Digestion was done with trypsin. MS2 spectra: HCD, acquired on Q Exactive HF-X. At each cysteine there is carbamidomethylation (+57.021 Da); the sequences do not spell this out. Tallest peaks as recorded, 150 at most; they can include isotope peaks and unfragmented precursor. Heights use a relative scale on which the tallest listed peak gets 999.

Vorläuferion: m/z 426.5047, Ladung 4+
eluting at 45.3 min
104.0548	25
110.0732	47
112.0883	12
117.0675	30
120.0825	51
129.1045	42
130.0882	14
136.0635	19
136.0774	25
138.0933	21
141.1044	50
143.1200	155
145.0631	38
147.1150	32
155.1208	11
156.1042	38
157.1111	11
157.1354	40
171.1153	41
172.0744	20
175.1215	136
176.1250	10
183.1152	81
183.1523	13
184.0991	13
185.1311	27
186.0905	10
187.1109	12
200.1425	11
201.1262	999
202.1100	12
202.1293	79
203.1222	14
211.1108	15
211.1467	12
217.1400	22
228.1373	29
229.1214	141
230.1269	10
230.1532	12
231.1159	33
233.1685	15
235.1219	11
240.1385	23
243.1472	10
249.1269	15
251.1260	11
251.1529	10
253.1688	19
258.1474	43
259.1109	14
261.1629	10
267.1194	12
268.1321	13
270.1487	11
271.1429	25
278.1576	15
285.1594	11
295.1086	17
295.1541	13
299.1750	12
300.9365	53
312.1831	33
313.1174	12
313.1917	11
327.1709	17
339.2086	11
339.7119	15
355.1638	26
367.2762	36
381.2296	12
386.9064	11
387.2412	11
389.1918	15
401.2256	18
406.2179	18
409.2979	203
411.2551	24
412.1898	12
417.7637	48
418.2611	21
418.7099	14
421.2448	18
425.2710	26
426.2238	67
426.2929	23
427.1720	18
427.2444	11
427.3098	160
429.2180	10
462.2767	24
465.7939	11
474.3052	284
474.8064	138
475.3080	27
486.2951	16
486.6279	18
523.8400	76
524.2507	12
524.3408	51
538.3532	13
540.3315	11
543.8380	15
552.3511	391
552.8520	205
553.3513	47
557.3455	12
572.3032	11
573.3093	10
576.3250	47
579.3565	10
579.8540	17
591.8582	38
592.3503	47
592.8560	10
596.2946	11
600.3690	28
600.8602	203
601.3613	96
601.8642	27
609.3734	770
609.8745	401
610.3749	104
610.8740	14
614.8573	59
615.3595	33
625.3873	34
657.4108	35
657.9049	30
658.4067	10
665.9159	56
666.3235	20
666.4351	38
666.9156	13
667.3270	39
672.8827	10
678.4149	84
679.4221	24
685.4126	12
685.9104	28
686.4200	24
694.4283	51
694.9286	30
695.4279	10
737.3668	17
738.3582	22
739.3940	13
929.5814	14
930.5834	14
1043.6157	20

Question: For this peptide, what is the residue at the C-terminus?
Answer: Arginine, R.

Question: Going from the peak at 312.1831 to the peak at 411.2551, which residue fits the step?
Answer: The match is valine (V): gap 99.0720, residue mass 99.0684.

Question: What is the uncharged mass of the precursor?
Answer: 1701.990 Da. Working: subtract the proton mass 1.00728 from the m/z, then multiply by 4.

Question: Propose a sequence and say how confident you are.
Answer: DLSGINGVIRPGIVHR (prob. 0.99)

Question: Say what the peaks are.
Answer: 110.07 = immonium H; 112.09 = immonium R-NH3; 117.07 = int(SG-CO); 143.12 = int(GI-CO); 145.06 = int(SG); 157.11 = y1-H2O; 171.12 = int(GI); 172.07 = int(NG); 175.12 = y1; 176.13 = y1 M+1; 200.14 = int(IN-CO); 201.13 = a2; 202.13 = a2 M+1; 211.11 = b2-H2O; 228.14 = int(IN); 229.12 = b2; 230.13 = b2 M+1; 240.14 = int(LSG-H2O); 258.15 = int(LSG); 271.14 = int(NGV); 285.16 = int(GIN); 295.15 = y2-NH3; 312.18 = y2; 339.71 = y6(2+); 355.16 = b4-H2O; 411.26 = y3; 417.76 = y7(2+); 418.26 = y7(2+) M+1; 465.79 = y8-NH3(2+); 474.31 = y8(2+); 474.81 = y8(2+) M+1; 475.31 = y8(2+) M+2; 523.84 = y9(2+); 524.34 = y9(2+) M+1; 543.84 = y10-NH3(2+); 552.35 = y10(2+); 552.85 = y10(2+) M+1; 553.35 = y10(2+) M+2; 600.86 = y11-NH3(2+); 601.36 = y11-NH3(2+) M+1; 601.86 = y11-NH3(2+) M+2; 609.37 = y11(2+); 609.87 = y11(2+) M+1; 610.37 = y11(2+) M+2; 610.87 = y11(2+) M+3; 665.92 = y12(2+); 678.41 = y6; 679.42 = y6 M+1; 685.91 = y13-NH3(2+); 694.43 = y13(2+); 694.93 = y13(2+) M+1; 695.43 = y13(2+) M+2; 930.58 = y8-NH3